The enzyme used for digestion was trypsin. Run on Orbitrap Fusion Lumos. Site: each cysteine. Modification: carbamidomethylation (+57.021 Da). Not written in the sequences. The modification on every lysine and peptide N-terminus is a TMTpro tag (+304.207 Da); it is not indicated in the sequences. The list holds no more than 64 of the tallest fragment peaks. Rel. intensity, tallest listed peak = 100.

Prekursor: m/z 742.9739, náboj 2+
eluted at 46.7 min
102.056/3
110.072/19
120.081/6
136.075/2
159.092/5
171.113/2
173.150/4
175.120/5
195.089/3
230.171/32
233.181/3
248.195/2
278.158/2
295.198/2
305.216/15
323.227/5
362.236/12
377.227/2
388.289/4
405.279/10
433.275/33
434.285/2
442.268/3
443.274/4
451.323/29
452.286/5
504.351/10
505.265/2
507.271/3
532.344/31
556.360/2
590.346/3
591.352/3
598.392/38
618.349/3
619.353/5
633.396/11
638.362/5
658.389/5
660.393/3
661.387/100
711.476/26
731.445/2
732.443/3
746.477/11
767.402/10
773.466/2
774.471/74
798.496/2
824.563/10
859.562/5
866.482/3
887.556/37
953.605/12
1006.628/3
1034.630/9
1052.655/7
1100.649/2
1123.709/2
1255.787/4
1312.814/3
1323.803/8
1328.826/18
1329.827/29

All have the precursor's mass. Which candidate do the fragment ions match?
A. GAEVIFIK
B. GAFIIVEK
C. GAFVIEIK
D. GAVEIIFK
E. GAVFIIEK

Choice D, GAVEIIFK. Per candidate, the matched b and y ions number 10 for A, 6 for B, 6 for C, 13 for D and 8 for E.

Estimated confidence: near certain, 99%
Marked peaks:
ion	m/z
y1	451.323
y2	598.392
y3	711.476
y4	824.563
y5	953.605
y7	1123.709
b1	362.236
b2	433.275
b3	532.344
b4	661.387
b5	774.471
b6	887.556
b7	1034.630
a2	405.279
a3	504.351
a4	633.396
a5	746.477
a6	859.562
a7	1006.628
AV internal	171.113
imm. E	102.056
imm. F	120.081
whole tag	305.216